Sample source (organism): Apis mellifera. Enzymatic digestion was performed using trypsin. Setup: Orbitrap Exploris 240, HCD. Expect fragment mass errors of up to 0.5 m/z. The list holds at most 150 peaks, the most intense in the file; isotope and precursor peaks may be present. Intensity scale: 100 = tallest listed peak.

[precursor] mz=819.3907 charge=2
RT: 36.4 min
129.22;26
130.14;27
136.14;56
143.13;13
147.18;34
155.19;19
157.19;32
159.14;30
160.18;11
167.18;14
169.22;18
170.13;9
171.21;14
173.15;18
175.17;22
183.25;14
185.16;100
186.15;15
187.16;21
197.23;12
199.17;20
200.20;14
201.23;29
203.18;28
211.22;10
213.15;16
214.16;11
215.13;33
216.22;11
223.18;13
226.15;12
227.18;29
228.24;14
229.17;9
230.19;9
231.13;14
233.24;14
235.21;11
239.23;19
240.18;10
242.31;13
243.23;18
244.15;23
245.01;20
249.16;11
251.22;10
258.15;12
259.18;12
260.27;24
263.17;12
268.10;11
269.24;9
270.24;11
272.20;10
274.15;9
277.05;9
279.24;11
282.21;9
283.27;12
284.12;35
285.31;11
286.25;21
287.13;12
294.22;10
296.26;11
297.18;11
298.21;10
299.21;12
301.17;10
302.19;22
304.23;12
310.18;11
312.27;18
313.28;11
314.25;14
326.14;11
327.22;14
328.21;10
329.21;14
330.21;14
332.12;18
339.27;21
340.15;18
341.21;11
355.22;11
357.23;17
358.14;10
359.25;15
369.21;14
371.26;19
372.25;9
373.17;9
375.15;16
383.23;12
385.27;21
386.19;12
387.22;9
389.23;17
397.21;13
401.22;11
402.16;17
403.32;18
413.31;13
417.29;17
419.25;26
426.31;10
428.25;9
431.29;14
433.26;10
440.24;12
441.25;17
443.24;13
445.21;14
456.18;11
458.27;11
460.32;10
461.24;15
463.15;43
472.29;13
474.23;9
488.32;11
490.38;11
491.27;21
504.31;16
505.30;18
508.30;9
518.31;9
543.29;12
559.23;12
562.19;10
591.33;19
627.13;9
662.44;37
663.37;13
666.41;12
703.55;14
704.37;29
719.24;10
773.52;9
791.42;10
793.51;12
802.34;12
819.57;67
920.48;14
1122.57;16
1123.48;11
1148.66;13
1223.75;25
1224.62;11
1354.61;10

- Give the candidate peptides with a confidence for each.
  LAVMTAEEMASDEIK
How sure: high

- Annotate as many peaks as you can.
  130.14	y1-NH3+
147.18	y1+
157.19	a2+
167.18	b2-H2O+
185.16	b2+
243.23	y2-NH3+
260.27	y2+
284.12	b3+
371.26	y3-H2O+
389.23	y3+
397.21	b4-H2O+ or y7++
488.32	a5+
504.31	y4+
591.33	y5+
662.44	y6+
663.37	y6+ M+1
793.51	y7+
1122.57	y10+
1123.48	y10+ M+1
1354.61	y12+